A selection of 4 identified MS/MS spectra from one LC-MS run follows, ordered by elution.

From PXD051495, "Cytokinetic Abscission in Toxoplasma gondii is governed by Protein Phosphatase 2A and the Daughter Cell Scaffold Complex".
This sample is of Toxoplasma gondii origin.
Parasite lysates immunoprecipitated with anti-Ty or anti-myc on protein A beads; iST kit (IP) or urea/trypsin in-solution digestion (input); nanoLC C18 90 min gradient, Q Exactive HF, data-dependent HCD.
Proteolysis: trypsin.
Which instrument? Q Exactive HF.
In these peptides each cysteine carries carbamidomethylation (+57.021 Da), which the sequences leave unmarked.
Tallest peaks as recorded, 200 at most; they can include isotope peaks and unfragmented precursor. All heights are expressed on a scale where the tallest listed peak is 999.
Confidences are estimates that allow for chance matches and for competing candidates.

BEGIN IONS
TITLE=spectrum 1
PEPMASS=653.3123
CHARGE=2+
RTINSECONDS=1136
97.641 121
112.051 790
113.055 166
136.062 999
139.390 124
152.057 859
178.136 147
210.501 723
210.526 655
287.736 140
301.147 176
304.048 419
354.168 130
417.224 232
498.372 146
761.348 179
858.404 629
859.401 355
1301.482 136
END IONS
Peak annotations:
  301.15 b3
  417.22 y4
  761.35 y8
  858.40 y9
  859.40 y9 iso1
Best match: VSNFPGAESQGGR (confidence 90%)
Theoretical neutral mass: 1304.6109 Da
Intensity explained: 22%
Bonds covered: 4 of 12

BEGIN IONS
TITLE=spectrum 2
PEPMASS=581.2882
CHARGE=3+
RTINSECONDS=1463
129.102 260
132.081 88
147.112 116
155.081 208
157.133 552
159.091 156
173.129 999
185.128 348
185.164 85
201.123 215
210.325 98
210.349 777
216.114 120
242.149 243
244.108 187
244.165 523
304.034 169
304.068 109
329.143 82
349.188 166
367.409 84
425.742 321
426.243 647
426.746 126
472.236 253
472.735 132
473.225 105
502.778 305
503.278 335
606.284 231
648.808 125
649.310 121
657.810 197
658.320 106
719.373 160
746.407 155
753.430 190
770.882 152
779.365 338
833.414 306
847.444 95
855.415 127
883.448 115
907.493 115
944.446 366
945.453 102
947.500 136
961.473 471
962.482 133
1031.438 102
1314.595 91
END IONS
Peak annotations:
  129.10 y1-H2O
  147.11 y1
  157.13 a2
  159.09 imm(W)
  185.13 b2
  242.15 b3
  244.17 y2
  648.81 y13-H2O^2+
  649.31 y13-H2O^2+ iso1
  657.81 y13^2+
  746.41 y8
  779.37 y15^2+
Best match: LAGWTDNTHTATAGTPK (confidence 90%)
Theoretical neutral mass: 1740.8431 Da
Intensity explained: 27%
Bonds covered: 6 of 16
Apparently also in the isolation window: TVQNIQEAMK/2 at m/z 581.30, with b2 201.12, y3 349.19, y6 719.37, y7 833.41, y8 961.47

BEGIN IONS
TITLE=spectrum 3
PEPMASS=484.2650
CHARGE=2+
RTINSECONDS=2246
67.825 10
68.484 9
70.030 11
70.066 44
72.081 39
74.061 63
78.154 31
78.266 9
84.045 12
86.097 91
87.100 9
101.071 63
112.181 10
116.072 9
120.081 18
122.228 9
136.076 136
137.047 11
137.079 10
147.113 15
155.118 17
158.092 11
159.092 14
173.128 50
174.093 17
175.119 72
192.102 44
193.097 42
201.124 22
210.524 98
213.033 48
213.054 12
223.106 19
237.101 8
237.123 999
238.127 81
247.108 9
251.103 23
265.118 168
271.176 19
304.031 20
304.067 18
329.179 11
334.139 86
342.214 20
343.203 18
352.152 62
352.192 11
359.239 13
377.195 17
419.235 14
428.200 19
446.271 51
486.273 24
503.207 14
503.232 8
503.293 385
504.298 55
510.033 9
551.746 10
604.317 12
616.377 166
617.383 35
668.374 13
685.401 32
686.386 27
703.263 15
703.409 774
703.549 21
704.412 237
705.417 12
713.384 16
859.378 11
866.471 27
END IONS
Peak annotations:
  74.06 a1
  86.10 imm(L/I)
  87.10 imm(L/I) iso1
  136.08 imm(Y)
  137.08 imm(Y) iso1
  158.09 y1-NH3
  173.13 internal SL-CO
  175.12 y1
  201.12 internal SL
  223.11 internal YS-CO
  237.12 a2
  238.13 a2 iso1
  247.11 b2-H2O
  251.10 internal YS
  265.12 b2
  271.18 y2-NH3
  329.18 internal LGSA
  334.14 b3-H2O
  342.21 y3-NH3
  343.20 y7-H2O^2+
  352.15 b3
  359.24 y3
  446.27 y4
  503.29 y5
  504.30 y5 iso1
  616.38 y6
  617.38 y6 iso1
  685.40 y7-H2O
  686.39 y7-NH3
  703.41 y7
  704.41 y7 iso1
  705.42 y7 iso2
  866.47 y8
Best match: TYSLGSALR (confidence 90%)
Theoretical neutral mass: 966.5134 Da
Intensity explained: 82%
Bonds covered: 7 of 8

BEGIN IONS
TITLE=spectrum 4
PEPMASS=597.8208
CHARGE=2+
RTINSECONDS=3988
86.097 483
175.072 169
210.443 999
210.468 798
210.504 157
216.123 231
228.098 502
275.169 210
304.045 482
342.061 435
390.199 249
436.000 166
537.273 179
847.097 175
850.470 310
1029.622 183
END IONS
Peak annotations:
  86.10 imm(L/I)
  175.07 b2
  228.10 b3-H2O
  275.17 y3
  390.20 y4
  537.27 y5
  850.47 y8
Best match: SSAVSILFDAGK (confidence 90%)
Theoretical neutral mass: 1193.6292 Da
Intensity explained: 37%
Bonds covered: 5 of 11